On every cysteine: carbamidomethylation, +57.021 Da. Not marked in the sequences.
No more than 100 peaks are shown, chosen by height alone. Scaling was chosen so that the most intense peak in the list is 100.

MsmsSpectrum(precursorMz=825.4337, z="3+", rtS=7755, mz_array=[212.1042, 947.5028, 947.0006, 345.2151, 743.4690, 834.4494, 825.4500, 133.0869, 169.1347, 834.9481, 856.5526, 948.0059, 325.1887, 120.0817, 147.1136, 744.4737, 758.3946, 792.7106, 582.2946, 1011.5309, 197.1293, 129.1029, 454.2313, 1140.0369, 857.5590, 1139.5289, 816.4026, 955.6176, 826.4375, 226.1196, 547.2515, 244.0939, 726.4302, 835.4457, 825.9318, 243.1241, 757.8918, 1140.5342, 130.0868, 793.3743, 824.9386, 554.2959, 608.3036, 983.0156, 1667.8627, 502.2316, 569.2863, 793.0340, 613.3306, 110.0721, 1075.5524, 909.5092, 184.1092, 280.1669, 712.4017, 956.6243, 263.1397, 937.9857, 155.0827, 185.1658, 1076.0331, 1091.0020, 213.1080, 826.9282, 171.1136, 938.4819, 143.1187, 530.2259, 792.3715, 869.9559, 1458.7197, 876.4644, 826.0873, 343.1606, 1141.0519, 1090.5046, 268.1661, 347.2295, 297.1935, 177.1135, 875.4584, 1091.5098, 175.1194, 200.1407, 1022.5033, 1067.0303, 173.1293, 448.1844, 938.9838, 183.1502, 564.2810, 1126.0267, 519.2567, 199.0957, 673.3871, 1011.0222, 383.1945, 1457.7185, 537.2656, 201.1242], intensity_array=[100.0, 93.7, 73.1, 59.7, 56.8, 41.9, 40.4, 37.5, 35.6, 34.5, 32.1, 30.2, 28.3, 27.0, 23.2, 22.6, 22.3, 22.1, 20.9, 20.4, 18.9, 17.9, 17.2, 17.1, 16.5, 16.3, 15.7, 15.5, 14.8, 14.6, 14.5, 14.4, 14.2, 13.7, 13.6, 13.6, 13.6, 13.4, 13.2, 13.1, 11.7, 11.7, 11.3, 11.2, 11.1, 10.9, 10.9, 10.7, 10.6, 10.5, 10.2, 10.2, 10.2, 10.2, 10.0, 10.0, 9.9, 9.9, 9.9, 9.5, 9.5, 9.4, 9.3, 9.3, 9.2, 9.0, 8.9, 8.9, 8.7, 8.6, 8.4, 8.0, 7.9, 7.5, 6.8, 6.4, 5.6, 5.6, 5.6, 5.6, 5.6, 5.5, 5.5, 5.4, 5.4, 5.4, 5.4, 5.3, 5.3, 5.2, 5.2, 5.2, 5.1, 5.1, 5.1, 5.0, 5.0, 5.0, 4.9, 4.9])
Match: PNIEGAPGAPIGN(+0.98)TFQHVQSLPTK (prob. 65%) / PNIEGAPGAPIGNTFQ(+0.98)HVQSLPTK (prob. 35%)
Precursor neutral mass: 2473.279 Da
Fragment ions (best match): [(147.1136, "y1"), (345.2151, "y3"), (673.3871, "y6"), (909.5092, "y8"), (1457.7185, "y13"), (1667.8627, "y15"), (834.4494, "y15++"), (869.9559, "y16++"), (947.0006, "y18++"), (1011.0222, "y20++"), (1075.5524, "y21++"), (212.1042, "b2"), (325.1887, "b3"), (454.2313, "b4"), (582.2946, "b6"), (129.1029, "y1-H2O"), (130.0868, "y1-NH3"), (937.9857, "y18-H2O++"), (1067.0303, "y21-NH3++"), (564.2810, "b6-H2O"), (184.1092, "a2"), (297.1935, "a3"), (554.2959, "a6"), (226.1196, "internal GAP"), (268.1661, "internal PIG"), (383.1945, "internal PIGN(+0.98)"), (110.0721, "imm(H)"), (120.0817, "imm(F)"), (213.1080, "b2 isotope"), (834.9481, "y15++ isotope"), (835.4457, "y15++ 2nd isotope"), (938.4819, "y18-H2O++ isotope"), (938.9838, "y18-H2O++ 2nd isotope"), (947.5028, "y18++ isotope"), (948.0059, "y18++ 2nd isotope"), (1458.7197, "y13 isotope")]

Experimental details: The sample material stems from Homo sapiens. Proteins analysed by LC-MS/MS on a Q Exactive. Experimental condition: method: Q Exactive, LC-MS/MS. Cleaved with trypsin. Peptide fragmentation: HCD.